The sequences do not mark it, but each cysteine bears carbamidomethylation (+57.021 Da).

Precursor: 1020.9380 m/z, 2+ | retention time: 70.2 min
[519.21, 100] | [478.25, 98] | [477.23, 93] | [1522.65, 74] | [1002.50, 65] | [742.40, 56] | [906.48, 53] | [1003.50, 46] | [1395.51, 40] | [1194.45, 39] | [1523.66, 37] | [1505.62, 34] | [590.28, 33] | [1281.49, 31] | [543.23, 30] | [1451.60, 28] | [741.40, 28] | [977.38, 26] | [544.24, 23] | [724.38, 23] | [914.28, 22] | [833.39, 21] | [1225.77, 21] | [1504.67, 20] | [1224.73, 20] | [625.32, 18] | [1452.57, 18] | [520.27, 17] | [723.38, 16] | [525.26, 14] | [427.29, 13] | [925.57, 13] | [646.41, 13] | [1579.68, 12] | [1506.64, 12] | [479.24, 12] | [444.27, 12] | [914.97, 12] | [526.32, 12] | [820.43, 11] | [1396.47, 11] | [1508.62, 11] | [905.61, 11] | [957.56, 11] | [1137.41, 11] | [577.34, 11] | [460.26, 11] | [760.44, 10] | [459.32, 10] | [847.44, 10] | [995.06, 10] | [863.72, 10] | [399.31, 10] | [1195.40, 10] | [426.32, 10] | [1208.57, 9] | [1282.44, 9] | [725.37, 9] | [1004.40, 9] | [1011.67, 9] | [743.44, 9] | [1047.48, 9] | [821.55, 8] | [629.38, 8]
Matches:
- NVTFALNSGCGSNEAPCDK - 99%
Theoretical neutral mass: 2039.8677 Da
Error: -3.1 ppm
Share of listed intensity explained: 50%
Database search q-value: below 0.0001
Precursor neutral mass: 2039.861 Da
Residues whose order the peaks leave open: N1-V2, T3-F4, G11-S12, N13-E14, P16-K19
Peaks accounted for: y_4 519.21; b_15 1522.65; b_7-H2O 742.40; y_13 1395.51; y_11 1194.45; b_15 isotope 1523.66; b_15-NH3 1505.62; y_5 590.28; y_12 1281.49; b_14 1451.60; y_9 977.38; y_17++ 914.28; y_7 833.39; b_15-H2O 1504.67; b_14 isotope 1452.57; y_4 isotope 520.27; b_6 646.41; y_15 1579.68; b_15-NH3 isotope 1506.64; b_4-H2O 444.27; y_13 isotope 1396.47; y_14 1508.62; y_10 1137.41; b_7 760.44; b_8 847.44; y_11 isotope 1195.40; b_12 1208.57; y_12 isotope 1282.44; b_10-NH3 1047.48; b_6-NH3 629.38

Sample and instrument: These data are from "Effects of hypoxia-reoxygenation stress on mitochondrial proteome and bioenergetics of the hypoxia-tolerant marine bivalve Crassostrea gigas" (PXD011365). Origin (species): Magallana gigas. Conditions of this sample: material: gill mitochondria; extract: phosphoprotein-enriched mitochondrial proteins. Protease: trypsin. Dissociation method: CID. Expect fragment mass errors of up to 0.5 m/z.